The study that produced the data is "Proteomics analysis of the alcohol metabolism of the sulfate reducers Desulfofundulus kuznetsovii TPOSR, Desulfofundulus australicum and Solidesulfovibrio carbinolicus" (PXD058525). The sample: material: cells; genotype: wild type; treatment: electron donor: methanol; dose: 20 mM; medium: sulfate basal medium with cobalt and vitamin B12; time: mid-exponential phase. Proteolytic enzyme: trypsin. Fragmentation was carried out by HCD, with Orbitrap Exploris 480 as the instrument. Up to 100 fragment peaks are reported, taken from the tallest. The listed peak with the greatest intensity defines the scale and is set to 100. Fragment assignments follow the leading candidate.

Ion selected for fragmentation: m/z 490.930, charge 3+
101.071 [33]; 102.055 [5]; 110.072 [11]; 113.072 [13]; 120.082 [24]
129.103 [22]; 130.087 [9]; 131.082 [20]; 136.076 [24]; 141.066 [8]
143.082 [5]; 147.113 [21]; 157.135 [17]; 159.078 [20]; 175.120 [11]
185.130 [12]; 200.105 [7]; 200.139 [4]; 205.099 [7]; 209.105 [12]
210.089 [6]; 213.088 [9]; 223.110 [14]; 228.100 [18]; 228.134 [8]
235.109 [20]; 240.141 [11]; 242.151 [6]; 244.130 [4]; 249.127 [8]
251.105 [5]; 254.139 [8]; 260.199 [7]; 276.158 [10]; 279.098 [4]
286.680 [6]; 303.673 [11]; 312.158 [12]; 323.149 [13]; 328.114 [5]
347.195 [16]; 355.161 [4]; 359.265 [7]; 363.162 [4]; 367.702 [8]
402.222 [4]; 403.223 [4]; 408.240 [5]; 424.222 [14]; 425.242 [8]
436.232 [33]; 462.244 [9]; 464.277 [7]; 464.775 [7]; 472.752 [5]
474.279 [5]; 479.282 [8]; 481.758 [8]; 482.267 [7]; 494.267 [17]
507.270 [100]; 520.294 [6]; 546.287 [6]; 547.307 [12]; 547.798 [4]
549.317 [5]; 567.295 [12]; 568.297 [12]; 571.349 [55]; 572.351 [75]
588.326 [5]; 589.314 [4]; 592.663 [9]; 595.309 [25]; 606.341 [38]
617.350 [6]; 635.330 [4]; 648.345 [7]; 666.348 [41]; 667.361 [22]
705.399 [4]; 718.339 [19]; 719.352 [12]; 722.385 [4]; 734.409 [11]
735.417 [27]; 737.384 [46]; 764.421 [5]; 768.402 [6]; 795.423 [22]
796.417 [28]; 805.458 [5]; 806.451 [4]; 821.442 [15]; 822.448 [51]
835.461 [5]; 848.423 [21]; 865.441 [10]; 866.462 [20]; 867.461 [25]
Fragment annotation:
y1 +K: 147.113
y2 +E: 276.158
y3 +A: 347.195
y4 +F: 494.267
y5 +T: 595.309
y6 +A: 666.348
y7 +A: 737.384
y8 +Q: 865.441
b2 +AH: 209.105
b3 +N: 323.149
b4 +L: 436.232
b5 +A: 507.270
b5^2: 254.139
b6 +V: 606.341
b6^2: 303.673
b7 +Q: 734.409
b7^2: 367.702
b8^2 +A: 403.223
y1-H2O: 129.103
y1-NH3: 130.087
y6-H2O: 648.345
y8-NH3: 848.423
y8-H2O^2: 424.222
b6-H2O: 588.326
b6-NH3: 589.314
a4: 408.240
int AAT: 244.130
immonium Q: 101.071
immonium E: 102.055
immonium H: 110.072
immonium F: 120.082
Sequence: AHNLAVQAATFAEK
Probability correct: 99%
Lower-ranked matches: none found
Modified residues: none
Calculated mass: 1469.7627 Da
Cleavages seen: 12 of 13
Residues whose order the peaks leave open: A1-H2